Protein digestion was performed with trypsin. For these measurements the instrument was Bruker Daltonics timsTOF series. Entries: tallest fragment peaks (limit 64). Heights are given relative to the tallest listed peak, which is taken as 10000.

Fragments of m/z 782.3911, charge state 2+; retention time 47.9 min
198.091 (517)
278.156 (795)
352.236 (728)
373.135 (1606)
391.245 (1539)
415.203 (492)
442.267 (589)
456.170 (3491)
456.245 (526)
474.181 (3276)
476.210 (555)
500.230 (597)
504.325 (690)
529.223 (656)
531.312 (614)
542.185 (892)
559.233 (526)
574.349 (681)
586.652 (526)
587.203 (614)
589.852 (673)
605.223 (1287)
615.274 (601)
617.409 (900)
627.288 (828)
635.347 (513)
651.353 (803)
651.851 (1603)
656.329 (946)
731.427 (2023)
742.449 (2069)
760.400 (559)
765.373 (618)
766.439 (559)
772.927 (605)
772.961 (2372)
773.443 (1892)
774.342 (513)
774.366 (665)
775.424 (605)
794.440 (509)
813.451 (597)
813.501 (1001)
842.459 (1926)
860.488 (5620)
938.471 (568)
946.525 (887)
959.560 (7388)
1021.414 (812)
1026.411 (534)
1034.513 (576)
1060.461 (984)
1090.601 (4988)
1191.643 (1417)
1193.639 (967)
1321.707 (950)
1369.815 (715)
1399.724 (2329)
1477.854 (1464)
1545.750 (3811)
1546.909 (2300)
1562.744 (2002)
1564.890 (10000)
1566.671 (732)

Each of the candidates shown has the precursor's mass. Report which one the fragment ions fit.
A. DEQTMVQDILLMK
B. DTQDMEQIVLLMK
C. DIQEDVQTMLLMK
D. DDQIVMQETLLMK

A; DEQTMVQDILLMK. Matched fragment ions of the b and y series: 11 for A, 3 for B, 3 for C and 3 for D.

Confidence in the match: 0.99
Labelled peaks:
278.156 y2
504.325 y4
617.409 y5
860.488 y7
959.560 y8
1090.601 y9
1191.643 y10
373.135 b3
474.181 b4
605.223 b5
1060.461 b9
651.353 y11-H2O(2+)
651.851 y11-NH3(2+)
456.170 b4-H2O
587.203 b5-H2O
456.245 internal VQDI